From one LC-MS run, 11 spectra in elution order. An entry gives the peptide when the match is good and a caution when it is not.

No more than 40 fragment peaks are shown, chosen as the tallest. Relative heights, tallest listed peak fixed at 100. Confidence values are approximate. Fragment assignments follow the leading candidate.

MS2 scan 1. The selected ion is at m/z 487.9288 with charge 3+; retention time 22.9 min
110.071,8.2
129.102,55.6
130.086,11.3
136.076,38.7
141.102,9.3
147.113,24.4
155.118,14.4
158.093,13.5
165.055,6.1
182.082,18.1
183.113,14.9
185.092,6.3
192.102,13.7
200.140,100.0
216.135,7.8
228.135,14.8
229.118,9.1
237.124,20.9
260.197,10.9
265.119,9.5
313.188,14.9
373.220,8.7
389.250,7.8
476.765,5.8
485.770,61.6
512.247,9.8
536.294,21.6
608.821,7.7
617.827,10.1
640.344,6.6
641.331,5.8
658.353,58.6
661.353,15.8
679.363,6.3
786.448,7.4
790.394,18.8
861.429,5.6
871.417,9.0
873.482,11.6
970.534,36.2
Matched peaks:
ion	m/z
y1 +K	147.11
y3 +NK	389.25
y6 +PGD	658.35
y7 +K	786.45
y8 +S	873.48
y9 +P	970.53
y9^2	485.77
y10^2 +T	536.29
y11^2 +Y	617.83
b2 +NI	228.14
y1-H2O	129.10
y1-NH3	130.09
y6-H2O	640.34
y6-NH3	641.33
y9-H2O^2	476.77
y11-H2O^2	608.82
a2	200.14
internal PS	185.09
internal SK	216.14
internal YT-CO	237.12
internal YT	265.12
internal PSK	313.19
internal PGDNK	512.25
immonium Y	136.08
Candidates, best first:
1) NIYTPSKPGDNKK (confidence 99%)

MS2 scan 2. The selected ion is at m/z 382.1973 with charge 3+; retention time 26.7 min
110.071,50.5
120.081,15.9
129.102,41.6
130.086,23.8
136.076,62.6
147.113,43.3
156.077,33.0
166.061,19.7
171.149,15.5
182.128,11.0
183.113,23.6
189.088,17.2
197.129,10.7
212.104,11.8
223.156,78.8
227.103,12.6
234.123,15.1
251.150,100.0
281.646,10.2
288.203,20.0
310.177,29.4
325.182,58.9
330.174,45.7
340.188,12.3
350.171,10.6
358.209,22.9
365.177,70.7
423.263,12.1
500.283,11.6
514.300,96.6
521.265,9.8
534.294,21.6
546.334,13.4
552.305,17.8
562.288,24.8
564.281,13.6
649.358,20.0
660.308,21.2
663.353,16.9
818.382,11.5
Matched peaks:
ion	m/z
y1 +K	147.11
y6	660.31
y8 +GT	818.38
y1-H2O	129.10
y1-NH3	130.09
b3-NH3	310.18
immonium H	110.07
immonium F	120.08
Candidates, best first:
1) QVVGTGDFHGK (confidence 60%)

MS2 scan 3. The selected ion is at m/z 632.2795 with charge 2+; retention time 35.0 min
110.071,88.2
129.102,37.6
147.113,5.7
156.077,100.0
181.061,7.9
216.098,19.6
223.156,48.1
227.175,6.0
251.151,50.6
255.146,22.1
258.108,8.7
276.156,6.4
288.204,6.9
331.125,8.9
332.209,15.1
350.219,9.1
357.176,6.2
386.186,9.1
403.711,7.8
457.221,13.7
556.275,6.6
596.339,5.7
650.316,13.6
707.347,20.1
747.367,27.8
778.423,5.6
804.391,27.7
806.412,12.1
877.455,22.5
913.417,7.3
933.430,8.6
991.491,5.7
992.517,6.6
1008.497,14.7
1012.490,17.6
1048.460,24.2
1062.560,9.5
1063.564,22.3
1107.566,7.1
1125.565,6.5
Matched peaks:
ion	m/z
y1 +K	147.11
y6	650.32
y7 +P	747.37
y8 +G	804.39
y9 +E	933.43
y10 +D	1048.46
b2 +SQ	216.10
b3 +D	331.13
y1-H2O	129.10
Candidates, best first:
1) SQDEGPPGFDSK (confidence 99%)

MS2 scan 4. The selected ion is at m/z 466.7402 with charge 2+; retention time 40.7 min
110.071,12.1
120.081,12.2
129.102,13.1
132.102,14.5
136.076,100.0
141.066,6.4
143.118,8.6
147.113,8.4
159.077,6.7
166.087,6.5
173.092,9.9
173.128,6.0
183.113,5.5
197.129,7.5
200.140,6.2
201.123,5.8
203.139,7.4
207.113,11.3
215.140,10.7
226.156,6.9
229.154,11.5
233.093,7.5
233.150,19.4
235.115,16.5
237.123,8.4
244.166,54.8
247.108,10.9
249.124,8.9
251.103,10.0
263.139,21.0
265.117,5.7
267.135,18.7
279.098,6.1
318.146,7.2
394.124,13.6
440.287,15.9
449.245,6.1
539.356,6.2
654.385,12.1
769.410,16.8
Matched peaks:
ion	m/z
y1 +K	147.11
y2 +P	244.17
y4 +PV	440.29
y5 +V	539.36
y6 +D	654.39
y7 +D	769.41
b2 +YD	279.10
b3 +D	394.12
y1-H2O	129.10
y2-H2O	226.16
a2	251.10
internal VP	197.13
immonium Y	136.08
Candidates, best first:
1) YDDVPVPK (confidence 99%)

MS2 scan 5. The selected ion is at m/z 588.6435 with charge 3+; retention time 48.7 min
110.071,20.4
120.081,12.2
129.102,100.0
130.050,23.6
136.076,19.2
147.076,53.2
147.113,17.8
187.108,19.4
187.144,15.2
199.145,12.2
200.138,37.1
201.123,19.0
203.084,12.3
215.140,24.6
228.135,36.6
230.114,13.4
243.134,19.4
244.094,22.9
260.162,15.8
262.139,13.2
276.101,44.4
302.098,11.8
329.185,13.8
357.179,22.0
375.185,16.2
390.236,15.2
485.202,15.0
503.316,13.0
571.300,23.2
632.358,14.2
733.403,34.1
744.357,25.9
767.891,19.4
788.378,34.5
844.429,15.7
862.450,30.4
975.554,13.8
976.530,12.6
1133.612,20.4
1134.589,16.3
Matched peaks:
ion	m/z
y1 +K	147.11
y2 +D	262.14
y3 +K	390.24
y4 +L	503.32
y5 +E	632.36
y6 +T	733.40
y7 +E	862.45
y8 +L	975.55
y10 +SA	1133.61
b8	788.38
y1-H2O	129.10
y3-NH3^2	187.11
y7-H2O	844.43
internal GED	302.10
Candidates, best first:
1) TKGEDVSALETELKDK as its M+1 isotope (confidence 99%)

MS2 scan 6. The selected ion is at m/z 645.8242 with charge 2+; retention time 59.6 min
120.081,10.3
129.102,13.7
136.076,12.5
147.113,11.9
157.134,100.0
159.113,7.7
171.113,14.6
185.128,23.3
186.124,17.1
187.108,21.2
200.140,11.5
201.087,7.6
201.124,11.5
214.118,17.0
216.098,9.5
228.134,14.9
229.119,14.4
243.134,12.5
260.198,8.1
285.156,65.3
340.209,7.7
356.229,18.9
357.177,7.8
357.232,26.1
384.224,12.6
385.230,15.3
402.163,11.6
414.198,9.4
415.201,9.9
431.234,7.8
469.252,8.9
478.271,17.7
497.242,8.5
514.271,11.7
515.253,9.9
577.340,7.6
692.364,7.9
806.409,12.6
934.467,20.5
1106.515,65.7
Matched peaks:
ion	m/z
y1 +K	147.11
y2 +I	260.20
y4 +SM	478.27
y5 +V	577.34
y6 +D	692.36
y7 +N	806.41
y9 +GA	934.47
y11 +GD	1106.52
b2 +AI	185.13
b4 +GD	357.18
b5 +G	414.20
y1-H2O	129.10
a2	157.13
internal VS-CO	159.11
internal IG	171.11
internal VS	187.11
internal VSMI	431.23
Candidates, best first:
1) AIGDGANDVSMIK (confidence 99%)

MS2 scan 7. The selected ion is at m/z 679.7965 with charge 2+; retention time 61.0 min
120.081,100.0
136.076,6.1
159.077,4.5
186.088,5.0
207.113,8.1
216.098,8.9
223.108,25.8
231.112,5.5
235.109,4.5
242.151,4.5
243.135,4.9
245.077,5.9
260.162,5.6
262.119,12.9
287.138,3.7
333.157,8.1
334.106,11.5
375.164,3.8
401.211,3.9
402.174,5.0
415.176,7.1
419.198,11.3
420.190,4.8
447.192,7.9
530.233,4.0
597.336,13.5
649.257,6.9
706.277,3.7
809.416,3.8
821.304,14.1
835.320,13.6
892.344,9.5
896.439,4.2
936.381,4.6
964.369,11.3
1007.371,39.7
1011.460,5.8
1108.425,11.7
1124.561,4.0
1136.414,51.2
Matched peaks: -
Candidates, best first: unassigned

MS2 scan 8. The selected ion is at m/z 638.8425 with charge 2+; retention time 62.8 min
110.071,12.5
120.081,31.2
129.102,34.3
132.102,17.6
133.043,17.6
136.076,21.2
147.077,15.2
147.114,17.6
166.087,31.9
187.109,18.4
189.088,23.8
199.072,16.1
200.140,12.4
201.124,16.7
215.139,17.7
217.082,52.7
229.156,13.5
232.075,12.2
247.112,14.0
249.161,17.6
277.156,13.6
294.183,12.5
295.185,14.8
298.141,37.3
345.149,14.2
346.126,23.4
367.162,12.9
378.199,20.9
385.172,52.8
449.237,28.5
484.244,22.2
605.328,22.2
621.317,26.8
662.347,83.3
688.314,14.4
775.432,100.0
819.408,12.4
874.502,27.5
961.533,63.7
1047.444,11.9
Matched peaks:
ion	m/z
y1 +K	147.11
y4 +GSS	378.20
y5 +A	449.24
y7 +GV	605.33
y8 +G	662.35
y9 +I	775.43
y10 +V	874.50
y11 +S	961.53
b2 +DT	217.08
y1-H2O	129.10
b2-H2O	199.07
b3-H2O	298.14
b4-H2O	385.17
b5-H2O	484.24
a2	189.09
internal VS	187.11
internal TV	201.12
Candidates, best first:
1) DTVSVIGGVAGSSK (confidence 99%)

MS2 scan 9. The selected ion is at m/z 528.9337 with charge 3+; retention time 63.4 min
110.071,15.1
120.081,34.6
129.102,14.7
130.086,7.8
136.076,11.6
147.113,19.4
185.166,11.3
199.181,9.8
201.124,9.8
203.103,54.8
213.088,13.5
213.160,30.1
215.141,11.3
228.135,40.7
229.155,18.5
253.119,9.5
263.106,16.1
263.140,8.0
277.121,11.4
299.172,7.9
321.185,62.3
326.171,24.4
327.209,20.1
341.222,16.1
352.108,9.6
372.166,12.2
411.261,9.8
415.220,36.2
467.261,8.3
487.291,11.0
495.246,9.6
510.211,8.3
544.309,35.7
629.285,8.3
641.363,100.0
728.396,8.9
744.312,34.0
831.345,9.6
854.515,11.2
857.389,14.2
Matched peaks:
ion	m/z
y1 +K	147.11
y5	487.29
y6 +G	544.31
y7 +P	641.36
y7^2	321.19
y8 +S	728.40
b3 +FSH	372.17
b5 +WA	629.29
b6 +D	744.31
b7 +L	857.39
y1-H2O	129.10
y1-NH3	130.09
y2-NH3	229.16
internal LS	201.12
internal HWAD	510.21
immonium H	110.07
immonium F	120.08
Candidates, best first:
1) FSHWADLSPGSGPVK (confidence 99%)

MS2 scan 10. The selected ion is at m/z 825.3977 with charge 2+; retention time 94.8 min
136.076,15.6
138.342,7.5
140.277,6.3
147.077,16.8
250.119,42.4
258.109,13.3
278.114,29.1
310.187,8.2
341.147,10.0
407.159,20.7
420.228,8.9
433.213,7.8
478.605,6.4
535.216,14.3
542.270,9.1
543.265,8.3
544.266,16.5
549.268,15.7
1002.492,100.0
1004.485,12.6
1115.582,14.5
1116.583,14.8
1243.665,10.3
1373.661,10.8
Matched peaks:
ion	m/z
y3 +C(+57.02)LK	420.23
y4 +E	549.27
y8	1002.49
y9 +L	1115.58
b2 +NY	278.11
b3 +E	407.16
b4 +Q	535.22
a2	250.12
internal EQ	258.11
internal PNE	341.15
immonium Y	136.08
y9 M+1	1116.58
Candidates, best first:
1) NYEQLPNELEC(+57.02)LK (confidence 99%)

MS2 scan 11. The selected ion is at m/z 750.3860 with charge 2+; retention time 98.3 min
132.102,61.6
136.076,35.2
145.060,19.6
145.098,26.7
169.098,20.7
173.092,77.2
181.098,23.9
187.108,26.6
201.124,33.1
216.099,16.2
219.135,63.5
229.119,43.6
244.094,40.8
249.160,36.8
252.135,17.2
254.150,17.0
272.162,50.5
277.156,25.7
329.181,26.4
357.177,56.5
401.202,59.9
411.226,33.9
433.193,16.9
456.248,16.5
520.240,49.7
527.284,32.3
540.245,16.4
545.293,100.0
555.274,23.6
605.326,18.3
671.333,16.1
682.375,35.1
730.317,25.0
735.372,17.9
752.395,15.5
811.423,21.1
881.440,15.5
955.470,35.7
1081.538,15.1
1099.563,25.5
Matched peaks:
ion	m/z
y1 +L	132.10
y2 +S	219.14
y6	545.29
y12	1099.56
b2 +TA	173.09
b3 +V	272.16
b4 +E	401.20
b7 +PAL	682.38
b8 +E	811.42
b10 +GS	955.47
y2-H2O	201.12
y4-H2O	329.18
y6-H2O	527.28
y8-H2O	671.33
y12-H2O	1081.54
b3-H2O	254.15
a2	145.10
internal GS	145.06
internal PA	169.10
internal AGS	216.10
internal VE	229.12
internal SPTA	357.18
internal EPAL	411.23
internal PALEGS	555.27
Candidates, best first:
1) TAVEPALEGSPTAGSL (confidence 99%)

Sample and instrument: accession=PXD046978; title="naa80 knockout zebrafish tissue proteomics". Taxon: Danio rerio. Experimental condition: material: gut; genotype: wild type. Digestion was done with trypsin. Instrument: Orbitrap Exploris 480; fragmentation: HCD.